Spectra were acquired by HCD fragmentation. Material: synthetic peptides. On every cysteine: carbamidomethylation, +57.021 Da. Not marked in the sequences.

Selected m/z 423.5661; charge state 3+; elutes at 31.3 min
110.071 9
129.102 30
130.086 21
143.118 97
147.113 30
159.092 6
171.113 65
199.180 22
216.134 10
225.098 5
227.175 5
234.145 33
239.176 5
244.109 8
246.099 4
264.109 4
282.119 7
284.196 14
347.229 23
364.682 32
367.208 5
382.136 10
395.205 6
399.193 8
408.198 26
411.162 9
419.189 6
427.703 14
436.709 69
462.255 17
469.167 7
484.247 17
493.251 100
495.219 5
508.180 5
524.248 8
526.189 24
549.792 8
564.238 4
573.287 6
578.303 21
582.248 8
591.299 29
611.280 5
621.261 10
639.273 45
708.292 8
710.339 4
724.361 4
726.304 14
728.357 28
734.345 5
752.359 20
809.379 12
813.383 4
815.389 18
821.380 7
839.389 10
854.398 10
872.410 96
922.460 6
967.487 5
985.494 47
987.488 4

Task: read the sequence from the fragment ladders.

Neutral precursor mass: 1267.676 Da, from m/z 423.5661 at charge 3+.

The y ladder begins at 19.018 (water plus a proton) and is read from the C-terminus:
y1 147.113: +128.095 = K
y2 234.145: +87.032 = S
y3 347.229: +113.084 = L/I
y4 462.255: +115.026 = D
y5 591.299: +129.044 = E
y6 728.357: +137.058 = H
y7 815.389: +87.032 = S
y8 872.410: +57.021 = G
y9 985.494: +113.084 = L/I
Remaining mass between the last y ion and MH+: 283.19 = residues not identified by this step

b ladder (N-terminus first), start = proton (1.007):
b2 171.113: +170.106 = a gap consistent with A + V, or G + L/I
b3 284.196: +113.083 = L/I
b 922.460: +638.264 = residues not identified by this step
From the final b ion to the whole peptide (MH+ minus water): 328.21 = residues not identified by this step

Reading, N- to C-terminus: (170.106 Da)LLGSHEDLSK (unresolved stretches are given as masses). Leu and Ile weigh the same, so both are written L.

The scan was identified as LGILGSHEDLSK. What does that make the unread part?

Gap 170.106 -> LG (170.106)
Peptide mass: 1267.677 Da (calculated).

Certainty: firm, 99%
Matched peaks: [(110.071, "imm(H)"), (129.102, "y1-H2O"), (130.086, "y1-NH3"), (143.118, "a2"), (147.113, "y1"), (171.113, "b2"), (199.180, "int IL-CO"), (216.134, "y2-H2O"), (225.098, "int SH"), (227.175, "int IL"), (234.145, "y2"), (264.109, "int GSH-H2O"), (282.119, "int GSH"), (284.196, "b3"), (347.229, "y3"), (364.682, "y6^2+"), (382.136, "int HED"), (395.205, "int LGSH"), (399.193, "y7-H2O^2+"), (408.198, "y7^2+"), (411.162, "int GSHE"), (427.703, "y8-H2O^2+"), (436.709, "y8^2+"), (462.255, "y4"), (469.167, "int SHED"), (484.247, "y9-H2O^2+"), (493.251, "y9^2+"), (495.219, "int HEDL"), (549.792, "y10^2+"), (573.287, "y5-H2O"), (578.303, "y11^2+"), (591.299, "y5"), (710.339, "y6-H2O"), (728.357, "y6"), (815.389, "y7"), (854.398, "y8-H2O"), (872.410, "y8"), (922.460, "b9"), (967.487, "y9-H2O"), (985.494, "y9")]